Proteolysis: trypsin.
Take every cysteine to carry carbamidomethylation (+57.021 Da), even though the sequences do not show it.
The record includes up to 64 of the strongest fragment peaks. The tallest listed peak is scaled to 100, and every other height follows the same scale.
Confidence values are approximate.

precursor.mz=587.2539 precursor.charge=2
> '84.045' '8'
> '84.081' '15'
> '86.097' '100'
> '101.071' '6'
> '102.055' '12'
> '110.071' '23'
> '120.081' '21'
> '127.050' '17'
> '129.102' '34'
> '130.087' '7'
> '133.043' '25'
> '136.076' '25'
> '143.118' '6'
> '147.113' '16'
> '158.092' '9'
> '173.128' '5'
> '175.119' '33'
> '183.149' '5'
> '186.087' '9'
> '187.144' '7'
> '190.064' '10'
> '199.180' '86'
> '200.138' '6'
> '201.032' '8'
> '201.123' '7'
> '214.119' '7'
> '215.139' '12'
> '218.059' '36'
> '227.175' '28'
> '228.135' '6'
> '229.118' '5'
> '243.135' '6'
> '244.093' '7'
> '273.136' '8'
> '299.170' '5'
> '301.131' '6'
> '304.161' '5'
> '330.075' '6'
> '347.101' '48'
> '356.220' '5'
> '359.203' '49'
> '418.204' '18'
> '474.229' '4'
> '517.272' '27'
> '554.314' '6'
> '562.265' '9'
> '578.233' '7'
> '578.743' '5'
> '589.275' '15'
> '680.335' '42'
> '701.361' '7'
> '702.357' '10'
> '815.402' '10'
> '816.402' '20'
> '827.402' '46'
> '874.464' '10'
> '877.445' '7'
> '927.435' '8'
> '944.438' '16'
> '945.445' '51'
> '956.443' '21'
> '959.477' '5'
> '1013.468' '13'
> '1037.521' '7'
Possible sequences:
  CGQ[+0.9840]FYVNER [99%]
Mass error: +1.0 ppm
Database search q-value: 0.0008
Fragment matches:
E-H2O immonium: 84.045
E immonium: 102.055
F immonium: 120.081
a1: 133.043
Y immonium: 136.076
y1-NH3: 158.092
y1: 175.119
a2: 190.064
b2: 218.059
y2: 304.161
b3-NH3: 330.075
b3: 347.101
y3: 418.204
y4: 517.272
parent-NH3++: 578.743
y5: 680.335
y6: 827.402
y7: 956.443
y8: 1013.468